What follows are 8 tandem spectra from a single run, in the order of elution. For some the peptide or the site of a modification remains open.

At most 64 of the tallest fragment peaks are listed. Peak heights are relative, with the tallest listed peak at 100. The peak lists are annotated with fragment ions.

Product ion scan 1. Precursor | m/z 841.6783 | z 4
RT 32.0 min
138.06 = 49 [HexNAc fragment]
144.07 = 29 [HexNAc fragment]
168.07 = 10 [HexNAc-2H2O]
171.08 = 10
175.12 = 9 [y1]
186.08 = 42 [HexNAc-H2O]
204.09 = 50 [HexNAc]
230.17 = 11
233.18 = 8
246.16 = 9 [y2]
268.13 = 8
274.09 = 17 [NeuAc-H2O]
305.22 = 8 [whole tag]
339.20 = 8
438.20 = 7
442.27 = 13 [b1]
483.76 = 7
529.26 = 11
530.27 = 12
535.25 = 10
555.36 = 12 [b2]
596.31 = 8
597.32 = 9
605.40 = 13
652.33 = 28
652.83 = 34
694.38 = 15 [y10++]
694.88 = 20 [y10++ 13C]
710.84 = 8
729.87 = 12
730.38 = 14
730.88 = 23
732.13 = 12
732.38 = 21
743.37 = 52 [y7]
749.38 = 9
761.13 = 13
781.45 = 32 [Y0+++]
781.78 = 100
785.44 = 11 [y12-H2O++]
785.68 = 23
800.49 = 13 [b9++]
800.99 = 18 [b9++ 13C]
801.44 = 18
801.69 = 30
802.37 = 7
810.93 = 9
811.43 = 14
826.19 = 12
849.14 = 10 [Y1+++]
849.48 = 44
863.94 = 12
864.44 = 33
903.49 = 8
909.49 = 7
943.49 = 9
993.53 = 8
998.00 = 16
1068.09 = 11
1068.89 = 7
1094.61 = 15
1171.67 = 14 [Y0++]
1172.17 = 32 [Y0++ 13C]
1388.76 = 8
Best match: [TMTpro]-HLVTTVPK[TMTpro]DPEAAEAR plus O-linked sugar of composition HexNAc2Hex2NeuAc1 (+1021.360 Da), site not determined
P(correct): 90%

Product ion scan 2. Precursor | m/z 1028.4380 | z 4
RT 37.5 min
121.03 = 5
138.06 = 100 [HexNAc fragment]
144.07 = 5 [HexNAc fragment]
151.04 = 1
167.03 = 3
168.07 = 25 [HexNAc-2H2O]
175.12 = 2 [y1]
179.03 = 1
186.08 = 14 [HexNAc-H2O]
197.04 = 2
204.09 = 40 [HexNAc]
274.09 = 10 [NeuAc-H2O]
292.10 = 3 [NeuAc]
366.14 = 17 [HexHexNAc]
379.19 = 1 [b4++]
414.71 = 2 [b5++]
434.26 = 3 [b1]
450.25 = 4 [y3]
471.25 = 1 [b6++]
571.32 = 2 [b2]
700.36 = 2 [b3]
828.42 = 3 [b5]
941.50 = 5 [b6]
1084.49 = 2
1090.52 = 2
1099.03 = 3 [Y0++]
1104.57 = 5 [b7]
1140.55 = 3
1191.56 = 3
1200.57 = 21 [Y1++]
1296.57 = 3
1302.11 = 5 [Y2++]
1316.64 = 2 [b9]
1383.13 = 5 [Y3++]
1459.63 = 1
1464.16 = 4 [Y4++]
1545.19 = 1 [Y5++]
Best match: [TMTpro]-EHEGAIYPDN[Glycan:HexNAc4Hex5NeuAc1]TTDFQR
P(correct): 90%
Backbone bonds with an ion: 10 of 15 | Protein: Ceruloplasmin (CP, P00450)

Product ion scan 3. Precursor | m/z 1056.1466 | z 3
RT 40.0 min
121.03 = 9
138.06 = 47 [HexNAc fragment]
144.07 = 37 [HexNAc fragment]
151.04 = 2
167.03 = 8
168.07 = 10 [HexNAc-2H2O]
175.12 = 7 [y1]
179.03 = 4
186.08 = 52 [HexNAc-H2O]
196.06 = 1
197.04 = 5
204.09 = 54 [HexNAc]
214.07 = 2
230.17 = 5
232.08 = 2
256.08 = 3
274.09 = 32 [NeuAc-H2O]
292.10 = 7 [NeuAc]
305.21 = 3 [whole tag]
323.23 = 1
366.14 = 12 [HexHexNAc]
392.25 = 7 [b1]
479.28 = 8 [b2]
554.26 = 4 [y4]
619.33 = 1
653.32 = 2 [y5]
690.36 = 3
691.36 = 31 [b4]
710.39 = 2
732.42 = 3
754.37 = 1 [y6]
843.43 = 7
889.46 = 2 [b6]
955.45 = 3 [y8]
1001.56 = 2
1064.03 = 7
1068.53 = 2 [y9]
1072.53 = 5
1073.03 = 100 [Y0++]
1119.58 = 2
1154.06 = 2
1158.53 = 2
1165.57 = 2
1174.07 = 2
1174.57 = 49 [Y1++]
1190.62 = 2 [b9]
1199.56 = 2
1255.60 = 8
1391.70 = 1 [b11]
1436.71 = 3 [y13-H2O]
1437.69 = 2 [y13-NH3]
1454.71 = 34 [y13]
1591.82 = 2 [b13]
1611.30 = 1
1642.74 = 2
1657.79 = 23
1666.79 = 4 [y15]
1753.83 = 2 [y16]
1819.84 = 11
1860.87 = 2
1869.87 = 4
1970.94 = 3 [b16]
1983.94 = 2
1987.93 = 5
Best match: [TMTpro]-SSPDPTSTLSNTVSYER plus O-linked sugar of composition HexNAc2Hex2NeuAc1 (+1021.360 Da), site not determined
P(correct): 90%

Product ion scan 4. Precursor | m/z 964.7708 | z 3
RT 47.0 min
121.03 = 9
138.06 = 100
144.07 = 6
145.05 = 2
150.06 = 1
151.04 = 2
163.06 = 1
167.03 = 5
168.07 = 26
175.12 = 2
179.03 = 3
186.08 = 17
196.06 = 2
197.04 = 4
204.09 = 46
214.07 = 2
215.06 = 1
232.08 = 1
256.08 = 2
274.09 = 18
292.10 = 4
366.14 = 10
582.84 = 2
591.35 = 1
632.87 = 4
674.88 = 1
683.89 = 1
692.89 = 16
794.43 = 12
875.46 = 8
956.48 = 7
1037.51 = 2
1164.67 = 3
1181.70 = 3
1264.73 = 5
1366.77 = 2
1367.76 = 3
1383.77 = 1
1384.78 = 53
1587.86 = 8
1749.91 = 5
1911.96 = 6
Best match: unknown

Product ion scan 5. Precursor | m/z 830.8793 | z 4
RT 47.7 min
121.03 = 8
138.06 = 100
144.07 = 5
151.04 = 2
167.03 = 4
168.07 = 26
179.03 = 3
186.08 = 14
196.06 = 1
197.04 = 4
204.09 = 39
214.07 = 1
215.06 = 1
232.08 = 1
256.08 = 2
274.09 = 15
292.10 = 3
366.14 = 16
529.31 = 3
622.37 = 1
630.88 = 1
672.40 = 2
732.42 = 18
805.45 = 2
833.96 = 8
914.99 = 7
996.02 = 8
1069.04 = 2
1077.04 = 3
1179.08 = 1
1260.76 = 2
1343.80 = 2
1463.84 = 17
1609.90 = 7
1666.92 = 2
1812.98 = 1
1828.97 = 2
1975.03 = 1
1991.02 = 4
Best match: none found

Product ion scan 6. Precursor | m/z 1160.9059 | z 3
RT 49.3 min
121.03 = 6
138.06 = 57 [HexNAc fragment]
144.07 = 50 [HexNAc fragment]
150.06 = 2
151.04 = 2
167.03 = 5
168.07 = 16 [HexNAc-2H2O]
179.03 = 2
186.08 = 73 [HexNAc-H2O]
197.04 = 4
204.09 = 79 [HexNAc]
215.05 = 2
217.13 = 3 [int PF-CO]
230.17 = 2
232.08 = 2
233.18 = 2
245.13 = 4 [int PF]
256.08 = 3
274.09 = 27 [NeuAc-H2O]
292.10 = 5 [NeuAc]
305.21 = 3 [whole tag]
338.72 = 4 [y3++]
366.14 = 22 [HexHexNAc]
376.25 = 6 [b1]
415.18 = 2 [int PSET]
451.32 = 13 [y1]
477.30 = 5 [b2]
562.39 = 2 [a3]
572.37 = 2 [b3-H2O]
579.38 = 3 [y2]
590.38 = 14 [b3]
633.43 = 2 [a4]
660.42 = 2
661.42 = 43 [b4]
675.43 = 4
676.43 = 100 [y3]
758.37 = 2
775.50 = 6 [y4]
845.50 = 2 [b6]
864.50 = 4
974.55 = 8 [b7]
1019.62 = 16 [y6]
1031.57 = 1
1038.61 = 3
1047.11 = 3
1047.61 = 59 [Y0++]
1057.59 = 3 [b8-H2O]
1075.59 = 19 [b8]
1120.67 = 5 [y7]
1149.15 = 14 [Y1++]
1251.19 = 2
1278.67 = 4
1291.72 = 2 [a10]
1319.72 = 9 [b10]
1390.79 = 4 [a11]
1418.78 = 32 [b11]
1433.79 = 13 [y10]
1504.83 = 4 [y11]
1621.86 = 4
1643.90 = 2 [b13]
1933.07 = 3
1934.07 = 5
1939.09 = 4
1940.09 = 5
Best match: [TMTpro]-ATLAPSETPFVPQK[TMTpro] plus O-linked sugar of composition HexNAc3Hex3NeuAc1 (+1386.492 Da), site not determined
P(correct): 90%

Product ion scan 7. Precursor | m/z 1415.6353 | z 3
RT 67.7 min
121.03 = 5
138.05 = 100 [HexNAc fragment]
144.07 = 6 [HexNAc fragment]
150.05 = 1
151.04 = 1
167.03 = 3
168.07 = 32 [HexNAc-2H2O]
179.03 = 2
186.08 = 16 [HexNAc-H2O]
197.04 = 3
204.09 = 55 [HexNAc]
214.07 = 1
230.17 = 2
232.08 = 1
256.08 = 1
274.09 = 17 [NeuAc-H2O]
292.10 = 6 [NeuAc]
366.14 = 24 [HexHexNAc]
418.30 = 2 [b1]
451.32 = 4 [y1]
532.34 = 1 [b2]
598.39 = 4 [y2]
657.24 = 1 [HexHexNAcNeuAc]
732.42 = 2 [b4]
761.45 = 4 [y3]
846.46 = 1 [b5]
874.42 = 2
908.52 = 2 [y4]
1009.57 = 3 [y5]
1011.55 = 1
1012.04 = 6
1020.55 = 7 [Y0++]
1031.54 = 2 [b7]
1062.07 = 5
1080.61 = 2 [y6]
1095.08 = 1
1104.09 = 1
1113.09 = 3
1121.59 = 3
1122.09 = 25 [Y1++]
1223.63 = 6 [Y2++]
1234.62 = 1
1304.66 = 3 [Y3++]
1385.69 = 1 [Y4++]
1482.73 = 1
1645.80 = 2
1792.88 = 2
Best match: [TMTpro]-LNAENN[Glycan:HexNAc4Hex5NeuAc2]ATFYFK[TMTpro]
P(correct): 90%
Backbone bonds with an ion: 10 of 11 | Protein: Kininogen-1 (KNG1, P01042)

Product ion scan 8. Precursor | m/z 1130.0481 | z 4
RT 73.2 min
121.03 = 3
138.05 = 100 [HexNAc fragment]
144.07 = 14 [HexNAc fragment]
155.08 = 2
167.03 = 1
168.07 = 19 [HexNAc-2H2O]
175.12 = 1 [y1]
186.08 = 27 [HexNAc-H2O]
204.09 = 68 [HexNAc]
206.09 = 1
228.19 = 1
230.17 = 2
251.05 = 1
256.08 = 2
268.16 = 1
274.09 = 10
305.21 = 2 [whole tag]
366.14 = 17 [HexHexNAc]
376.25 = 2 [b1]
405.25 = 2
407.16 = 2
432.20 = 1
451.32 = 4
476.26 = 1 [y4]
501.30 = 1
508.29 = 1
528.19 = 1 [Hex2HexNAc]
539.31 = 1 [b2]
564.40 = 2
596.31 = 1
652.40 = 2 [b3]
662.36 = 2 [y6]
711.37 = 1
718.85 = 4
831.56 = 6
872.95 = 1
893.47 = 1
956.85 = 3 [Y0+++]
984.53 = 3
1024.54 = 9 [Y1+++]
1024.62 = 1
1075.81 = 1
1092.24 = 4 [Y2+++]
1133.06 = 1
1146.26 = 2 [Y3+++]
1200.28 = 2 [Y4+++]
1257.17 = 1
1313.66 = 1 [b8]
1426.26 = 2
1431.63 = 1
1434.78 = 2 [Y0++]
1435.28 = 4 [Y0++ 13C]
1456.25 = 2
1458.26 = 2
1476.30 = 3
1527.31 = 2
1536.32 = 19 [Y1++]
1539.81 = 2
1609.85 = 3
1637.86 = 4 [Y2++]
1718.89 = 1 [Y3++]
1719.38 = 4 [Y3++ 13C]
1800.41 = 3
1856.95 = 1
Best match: [TMTpro]-AYIQEFQEFSK[TMTpro]N[Glycan:HexNAc5Hex3Fuc1]ISVMLGR with an M+1 precursor
P(correct): 90%
Backbone bonds with an ion: 7 of 18 | Protein: Olfactomedin-like protein 1 (OLFML1, Q6UWY5)

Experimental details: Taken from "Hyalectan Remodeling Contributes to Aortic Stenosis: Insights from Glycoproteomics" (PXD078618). The sample material stems from Homo sapiens. Guanidine HCl extracts of valve leaflets; reduction, alkylation, trypsin/LysC digestion, C18 cleanup, TMTpro 16plex labelling, HILIC-Z glycopeptide enrichment into 16 fractions; nanoLC C18 on Orbitrap Ascend with HCD-alt-EThcD. Cleavage enzyme: trypsin. Instrument and fragmentation method: Orbitrap Ascend, HCD.